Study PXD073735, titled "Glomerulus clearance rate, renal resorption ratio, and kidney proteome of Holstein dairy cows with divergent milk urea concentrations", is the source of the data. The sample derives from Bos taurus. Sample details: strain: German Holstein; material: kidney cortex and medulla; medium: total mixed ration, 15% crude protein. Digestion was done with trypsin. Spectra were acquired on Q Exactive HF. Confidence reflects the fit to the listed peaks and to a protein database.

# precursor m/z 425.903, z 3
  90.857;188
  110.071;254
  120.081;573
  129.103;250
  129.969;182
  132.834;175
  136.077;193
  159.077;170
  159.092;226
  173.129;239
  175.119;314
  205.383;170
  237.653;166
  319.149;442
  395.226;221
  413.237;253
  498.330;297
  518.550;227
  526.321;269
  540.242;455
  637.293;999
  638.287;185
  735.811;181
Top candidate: LPTTLLPDSYR (confidence 99%)
PTMs: none
Share of listed intensity explained: 52%
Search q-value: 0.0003
Neutral mass: 1274.687 Da
Order not shown by the fragments: L1-T4, D8-Y10
Annotated peaks: 175.12 y1, 540.24 y4, 637.29 y5, 319.15 y5++, 413.24 b4, 526.32 b5, 395.23 b4-H2O, 498.33 a5, 136.08 immonium Y